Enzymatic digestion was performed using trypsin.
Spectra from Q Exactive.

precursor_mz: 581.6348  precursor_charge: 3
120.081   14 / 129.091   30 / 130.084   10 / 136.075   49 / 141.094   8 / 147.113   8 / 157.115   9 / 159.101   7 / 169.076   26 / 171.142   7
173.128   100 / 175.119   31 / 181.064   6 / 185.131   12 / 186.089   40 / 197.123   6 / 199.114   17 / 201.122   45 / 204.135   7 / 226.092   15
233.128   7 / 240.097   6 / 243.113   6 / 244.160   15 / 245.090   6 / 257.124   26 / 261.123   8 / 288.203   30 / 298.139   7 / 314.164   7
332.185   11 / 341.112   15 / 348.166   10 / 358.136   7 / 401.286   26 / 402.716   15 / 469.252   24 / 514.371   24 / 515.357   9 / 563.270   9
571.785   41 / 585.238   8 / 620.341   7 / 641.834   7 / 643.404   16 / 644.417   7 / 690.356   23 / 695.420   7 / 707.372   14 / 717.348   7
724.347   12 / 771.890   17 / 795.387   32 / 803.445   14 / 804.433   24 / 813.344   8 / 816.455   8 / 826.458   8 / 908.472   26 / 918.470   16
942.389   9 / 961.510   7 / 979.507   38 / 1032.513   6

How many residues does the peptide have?
It has 15 residues.

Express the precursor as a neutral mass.
It is 1741.883 Da, since (m/z − 1.00728) × 3 gives that value.

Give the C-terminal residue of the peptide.
K, lysine.

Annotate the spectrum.
147.113 y1 +K; 204.135 y2 +G; 469.252 y4 +HQ; 695.420 y6 +LI; 826.458 y7 +M; 641.834 y11++; 690.356 y12++ +P; 771.890 y13++ +Y; 201.122 b2 +TV; 130.084 y1-NH3; 173.128 a2; 298.139 int(PAE); 136.075 imm. Y

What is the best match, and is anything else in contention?
TVYPAEQQMLIHQGK
Confidence: firm, 99%

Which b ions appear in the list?
b2.

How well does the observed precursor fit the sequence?
m/z calculated: 581.6347. Resulting error: +0.2 ppm.

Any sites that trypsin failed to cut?
Missed sites: 0.

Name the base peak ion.
m/z 173.128, ion a2, the first 2 residues (TV), charge 1+, minus CO.